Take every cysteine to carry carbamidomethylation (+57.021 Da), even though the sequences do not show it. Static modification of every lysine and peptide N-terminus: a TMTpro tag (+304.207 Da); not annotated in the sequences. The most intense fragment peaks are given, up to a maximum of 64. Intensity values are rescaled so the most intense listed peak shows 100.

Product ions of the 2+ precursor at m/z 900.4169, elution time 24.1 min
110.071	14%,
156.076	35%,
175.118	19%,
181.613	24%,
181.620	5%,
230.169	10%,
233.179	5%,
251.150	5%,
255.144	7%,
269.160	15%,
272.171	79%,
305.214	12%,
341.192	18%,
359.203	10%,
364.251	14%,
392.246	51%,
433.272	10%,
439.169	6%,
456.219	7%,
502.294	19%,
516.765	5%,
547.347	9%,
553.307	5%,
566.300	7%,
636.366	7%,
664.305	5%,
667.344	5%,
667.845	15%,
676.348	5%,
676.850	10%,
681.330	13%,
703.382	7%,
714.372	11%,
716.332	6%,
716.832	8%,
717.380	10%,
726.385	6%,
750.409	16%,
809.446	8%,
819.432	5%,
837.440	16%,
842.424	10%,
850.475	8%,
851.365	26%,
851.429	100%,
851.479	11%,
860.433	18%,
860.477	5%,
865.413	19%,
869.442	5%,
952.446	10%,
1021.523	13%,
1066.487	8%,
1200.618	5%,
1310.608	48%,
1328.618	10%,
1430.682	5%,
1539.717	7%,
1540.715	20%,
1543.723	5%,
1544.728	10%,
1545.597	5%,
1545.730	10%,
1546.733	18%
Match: SPFNSPSPQDS(+79.97)PR
Estimated probability: 0.99
Elemental formula: C68[13C]7H116N19[15N]2O28P; Mass error: -1.1 ppm; Explained intensity: 52%; Bond coverage: 8 of 12; Observed mass: 1798.819 Da; Order not fixed by the main ion series: P2-F3, P6-S7, P8-D10
Fragment assignments: 175.118 y1 | 255.144 y2-NH3 | 272.171 y2 | 305.214 tag ion | 341.192 y3-H3PO4 | 364.251 a1 | 392.246 b1 | 439.169 y3 | 456.219 y4-H3PO4 | 636.366 b3 | 681.330 y6-H3PO4 | 750.409 b4 | 809.446 a5 | 819.432 b5-H2O | 837.440 b5 | 851.429 prec-H3PO4^2 | 865.413 y8-H3PO4 | 952.446 y9-H3PO4 | 1021.523 b7 | 1066.487 y10-H3PO4 | 1310.608 y12-H3PO4 | 1430.682 b11-H3PO4

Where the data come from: The sample was prepared from Homo sapiens. The sample: strain: RPE1; material: cells; tmt mix: wild type and Cdh1 mutant, barasertib and untreated. The digestion used trypsin. Instrument used: Orbitrap Eclipse. Fragmentation used: HCD.